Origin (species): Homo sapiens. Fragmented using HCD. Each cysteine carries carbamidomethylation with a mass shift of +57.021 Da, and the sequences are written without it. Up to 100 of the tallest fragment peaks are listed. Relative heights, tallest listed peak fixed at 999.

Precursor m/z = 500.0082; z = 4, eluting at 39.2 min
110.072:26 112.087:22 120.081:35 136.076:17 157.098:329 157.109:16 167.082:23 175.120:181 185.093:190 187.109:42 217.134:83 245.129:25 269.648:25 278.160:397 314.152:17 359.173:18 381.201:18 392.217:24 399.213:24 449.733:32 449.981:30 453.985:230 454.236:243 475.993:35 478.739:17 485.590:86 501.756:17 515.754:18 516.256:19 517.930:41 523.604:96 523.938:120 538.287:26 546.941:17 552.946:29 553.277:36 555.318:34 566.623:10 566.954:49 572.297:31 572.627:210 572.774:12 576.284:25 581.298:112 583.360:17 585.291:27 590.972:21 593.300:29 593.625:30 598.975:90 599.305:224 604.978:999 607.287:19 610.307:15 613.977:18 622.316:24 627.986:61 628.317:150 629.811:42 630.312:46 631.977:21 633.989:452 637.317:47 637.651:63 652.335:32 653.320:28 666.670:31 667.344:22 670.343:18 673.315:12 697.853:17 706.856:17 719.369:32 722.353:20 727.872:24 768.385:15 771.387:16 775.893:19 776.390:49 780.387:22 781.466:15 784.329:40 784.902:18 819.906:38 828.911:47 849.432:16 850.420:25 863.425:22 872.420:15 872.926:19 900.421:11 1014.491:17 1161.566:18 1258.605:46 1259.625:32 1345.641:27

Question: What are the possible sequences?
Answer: PSPFNHRPGSHLDSHRR, high

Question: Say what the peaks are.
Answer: 110.072 -> immonium H, 112.087 -> immonium R-NH3, 120.081 -> immonium F, 157.098 -> a2+, 157.109 -> y1-H2O+, 167.082 -> b2-H2O+, 175.120 -> y1+, 185.093 -> b2+, 217.134 -> internal PF-CO, 245.129 -> internal PF, 269.648 -> y4-NH3++, 278.160 -> y4++, 359.173 -> internal PFN, 381.201 -> internal SHR, 392.217 -> y6++, 453.985 -> y15++++, 454.236 -> y15++++ 13C, 485.590 -> y12+++, 523.604 -> y13+++, 523.938 -> y13+++ 13C, 538.287 -> y4-NH3+, 555.318 -> y4+, 572.297 -> y10-H2O++, 572.627 -> y14+++, 581.298 -> y10++, 604.978 -> y15+++, 607.287 -> internal PGSHLD, 633.989 -> y16+++, 652.335 -> y5-H2O+, 653.320 -> y5-NH3+, 670.343 -> y5+, 719.369 -> y12-NH3++, 775.893 -> y13-H2O++, 776.390 -> y13-NH3++, 784.902 -> y13++, 849.432 -> y14-H2O++